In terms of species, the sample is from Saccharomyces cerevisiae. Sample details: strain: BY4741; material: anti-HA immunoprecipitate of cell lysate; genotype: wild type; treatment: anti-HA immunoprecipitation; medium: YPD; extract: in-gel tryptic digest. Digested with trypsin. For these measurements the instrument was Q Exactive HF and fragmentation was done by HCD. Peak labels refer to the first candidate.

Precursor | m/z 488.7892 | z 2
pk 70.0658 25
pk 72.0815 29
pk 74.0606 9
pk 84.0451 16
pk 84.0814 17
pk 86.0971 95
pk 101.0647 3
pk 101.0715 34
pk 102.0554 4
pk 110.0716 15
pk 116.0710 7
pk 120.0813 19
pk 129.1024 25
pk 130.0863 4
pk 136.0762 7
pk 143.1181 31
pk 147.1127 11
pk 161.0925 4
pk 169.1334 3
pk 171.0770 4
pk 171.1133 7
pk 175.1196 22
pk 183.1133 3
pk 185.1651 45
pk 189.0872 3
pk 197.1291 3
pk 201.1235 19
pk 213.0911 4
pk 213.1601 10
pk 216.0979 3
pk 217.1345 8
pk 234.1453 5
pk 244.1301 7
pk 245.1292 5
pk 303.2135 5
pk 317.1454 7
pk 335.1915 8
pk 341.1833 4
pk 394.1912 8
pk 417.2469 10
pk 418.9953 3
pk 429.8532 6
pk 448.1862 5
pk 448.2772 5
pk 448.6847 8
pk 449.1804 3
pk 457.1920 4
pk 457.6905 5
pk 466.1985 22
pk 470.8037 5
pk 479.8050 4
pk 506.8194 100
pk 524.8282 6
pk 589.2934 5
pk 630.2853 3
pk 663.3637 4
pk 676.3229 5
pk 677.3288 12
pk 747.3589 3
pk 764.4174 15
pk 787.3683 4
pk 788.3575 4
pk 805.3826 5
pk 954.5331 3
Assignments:
| m/z | ion |
|---|---|
| 147.1127 | y1 +K |
| 234.1453 | y2 +S |
| 335.1915 | y3 +T |
| 448.2772 | y4 +I |
| 663.3637 | y6 +SQ |
| 764.4174 | y7 +T |
| 213.1601 | b2 +LV |
| 129.1024 | y1-H2O |
| 130.0863 | y1-NH3 |
| 185.1651 | a2 |
| 317.1454 | int TSQ |
| 72.0815 | Imm-V |
| 74.0606 | Imm-T |
| 84.0451 | Imm-Q-NH3 |
| 84.0814 | Imm-K-NH3 |
| 86.0971 | Imm-L/I |
| 101.0715 | Imm-Q |
ID: LVTSQITSK
How sure: 99%
PTMs: none
Calculated mass: 975.5601 Da
Error: +3.9 ppm
Matched intensity: 43%
Bond coverage: 6 of 8
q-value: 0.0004
Species: Saccharomyces cerevisiae